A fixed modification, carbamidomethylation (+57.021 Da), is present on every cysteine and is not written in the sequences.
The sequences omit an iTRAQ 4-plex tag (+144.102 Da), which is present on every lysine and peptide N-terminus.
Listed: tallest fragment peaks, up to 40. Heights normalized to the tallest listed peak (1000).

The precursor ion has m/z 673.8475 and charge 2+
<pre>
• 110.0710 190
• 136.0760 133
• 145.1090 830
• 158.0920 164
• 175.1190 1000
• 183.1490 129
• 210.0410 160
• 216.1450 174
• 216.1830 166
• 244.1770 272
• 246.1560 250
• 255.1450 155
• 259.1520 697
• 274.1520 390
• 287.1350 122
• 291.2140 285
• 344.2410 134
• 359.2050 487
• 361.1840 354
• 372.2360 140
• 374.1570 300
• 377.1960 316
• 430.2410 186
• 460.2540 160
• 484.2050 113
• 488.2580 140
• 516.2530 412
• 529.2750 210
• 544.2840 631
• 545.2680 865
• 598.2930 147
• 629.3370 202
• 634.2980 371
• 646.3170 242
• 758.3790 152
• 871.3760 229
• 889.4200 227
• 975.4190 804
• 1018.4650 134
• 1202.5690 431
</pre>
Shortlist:
1. ALEGIECASPR - 99%
Theoretical neutral mass: 1345.6782 Da | Share of listed intensity explained: 27% | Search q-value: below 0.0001 | Protein match: TM2 domain-containing protein 2 (Tm2d2, Q8R0I4) | Residues: 122-132 | Taxon: Mus musculus | Precursor neutral mass: 1345.680 Da | Residues whose order the peaks leave open: G4-C7, S9-P10
What each peak is:
175.1190 → y1+
145.1090 → whole tag
359.2050 → y3+
889.4200 → y8+
430.2410 → y4+
216.1450 → b1+
158.0920 → y1-NH3+
255.1450 → y2-NH3+
1018.4650 → y9+

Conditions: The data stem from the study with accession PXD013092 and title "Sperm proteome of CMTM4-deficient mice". Sample from Mus musculus. Experimental condition: material: sperm; itraq mix: Cmtm4 knockout and wild type. Enzyme used for proteolysis: trypsin. Which instrument? Q Exactive.